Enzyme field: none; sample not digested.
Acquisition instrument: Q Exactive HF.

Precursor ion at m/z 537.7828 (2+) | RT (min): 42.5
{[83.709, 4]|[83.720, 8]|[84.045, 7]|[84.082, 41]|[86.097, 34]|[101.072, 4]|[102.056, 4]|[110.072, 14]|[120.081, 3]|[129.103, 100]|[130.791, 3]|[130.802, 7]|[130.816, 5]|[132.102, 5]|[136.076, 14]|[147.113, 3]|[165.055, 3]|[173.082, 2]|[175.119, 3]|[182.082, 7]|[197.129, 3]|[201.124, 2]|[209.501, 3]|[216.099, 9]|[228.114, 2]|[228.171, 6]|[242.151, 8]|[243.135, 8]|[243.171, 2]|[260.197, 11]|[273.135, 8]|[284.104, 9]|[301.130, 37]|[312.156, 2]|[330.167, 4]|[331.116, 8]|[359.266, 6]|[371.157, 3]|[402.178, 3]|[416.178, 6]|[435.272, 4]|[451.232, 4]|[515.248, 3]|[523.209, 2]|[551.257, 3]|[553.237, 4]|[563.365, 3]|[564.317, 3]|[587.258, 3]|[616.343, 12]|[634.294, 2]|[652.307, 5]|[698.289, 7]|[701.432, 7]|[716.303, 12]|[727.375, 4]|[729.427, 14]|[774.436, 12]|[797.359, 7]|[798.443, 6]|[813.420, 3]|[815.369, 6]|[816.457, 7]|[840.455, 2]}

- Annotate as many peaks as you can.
  y1 +L: 132.10
y2 +K: 260.20
y3 +V: 359.27
y7: 774.44
b2 +YH: 301.13
b3 +T: 402.18
b5 +NA: 587.26
b6 +E: 716.30
b7 +V: 815.37
y2-NH3: 243.17
b6-H2O: 698.29
b7-H2O: 797.36
a2: 273.14
int TNAE: 416.18
E-H2O immonium: 84.05
K-NH3 immonium: 84.08
L/I immonium: 86.10
E immonium: 102.06
H immonium: 110.07
Y immonium: 136.08

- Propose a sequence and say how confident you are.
  YHTNAEVKL (confidence 0.99)

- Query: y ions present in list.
  y1, y2, y3 and y7.

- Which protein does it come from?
  SH2 domain-containing protein 3C (SH2D3C, Q8N5H7), residues 793 to 801.